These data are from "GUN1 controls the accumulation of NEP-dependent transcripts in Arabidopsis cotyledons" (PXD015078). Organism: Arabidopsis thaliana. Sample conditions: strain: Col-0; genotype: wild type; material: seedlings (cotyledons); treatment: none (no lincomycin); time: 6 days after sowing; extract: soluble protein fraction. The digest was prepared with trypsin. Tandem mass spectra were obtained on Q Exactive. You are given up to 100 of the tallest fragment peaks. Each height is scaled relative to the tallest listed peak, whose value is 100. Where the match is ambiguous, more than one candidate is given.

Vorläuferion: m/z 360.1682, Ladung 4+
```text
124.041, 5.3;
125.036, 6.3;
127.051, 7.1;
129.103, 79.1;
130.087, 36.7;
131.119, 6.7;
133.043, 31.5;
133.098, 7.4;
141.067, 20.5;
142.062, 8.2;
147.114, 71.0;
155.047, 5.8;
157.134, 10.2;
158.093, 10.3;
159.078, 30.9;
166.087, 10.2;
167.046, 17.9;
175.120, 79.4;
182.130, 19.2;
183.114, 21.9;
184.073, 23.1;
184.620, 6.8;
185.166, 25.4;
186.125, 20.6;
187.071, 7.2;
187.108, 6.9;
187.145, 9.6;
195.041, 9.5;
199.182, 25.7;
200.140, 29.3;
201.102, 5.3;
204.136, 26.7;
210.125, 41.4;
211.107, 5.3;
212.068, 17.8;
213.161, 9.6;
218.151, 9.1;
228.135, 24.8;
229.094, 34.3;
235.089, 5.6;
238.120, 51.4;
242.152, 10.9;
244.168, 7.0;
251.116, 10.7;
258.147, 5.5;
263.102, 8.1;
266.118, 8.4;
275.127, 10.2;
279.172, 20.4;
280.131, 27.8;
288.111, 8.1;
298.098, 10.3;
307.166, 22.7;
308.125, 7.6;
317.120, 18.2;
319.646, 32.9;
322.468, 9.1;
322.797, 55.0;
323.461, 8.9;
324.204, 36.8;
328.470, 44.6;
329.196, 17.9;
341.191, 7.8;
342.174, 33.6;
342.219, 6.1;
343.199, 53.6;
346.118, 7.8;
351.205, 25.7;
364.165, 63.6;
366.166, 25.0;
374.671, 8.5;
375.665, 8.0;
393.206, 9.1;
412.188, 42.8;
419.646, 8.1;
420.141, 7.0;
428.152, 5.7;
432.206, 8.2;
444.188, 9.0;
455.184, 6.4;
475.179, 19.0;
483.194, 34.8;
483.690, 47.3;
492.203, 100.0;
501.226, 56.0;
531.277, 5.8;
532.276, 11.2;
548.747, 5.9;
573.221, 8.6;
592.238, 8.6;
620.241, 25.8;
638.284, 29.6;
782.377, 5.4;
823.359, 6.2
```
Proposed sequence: NNLIC[+57.0215]GQHHC[+57.0215]GK (confident, 99%)
Modified residues: carbamidomethylation on C5 and carbamidomethylation on C10
Formula: C57H92N22O18S2
Monoisotopic mass: 1436.6401 Da
Matched intensity: 43%
Bond coverage: 9 of 11
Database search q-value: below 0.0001
Neutral mass: 1436.644 Da
Assigned peaks:
129.103	y1-H2O
130.087	y1-NH3
133.043	immonium C(cam)
147.114	y1
186.125	y2-H2O
187.108	y2-NH3
201.102	a2
204.136	y2
212.068	b2-NH3
229.094	b2
251.116	y4++
275.127	y7+++
319.646	y5++
328.470	y8+++
342.174	b3
346.118	int. C[+57.0215]GQ
364.165	y3
366.166	y9+++
412.188	y7++
483.690	y8-NH3++
492.203	y8++
501.226	y4
548.747	y9++
638.284	y5
823.359	y7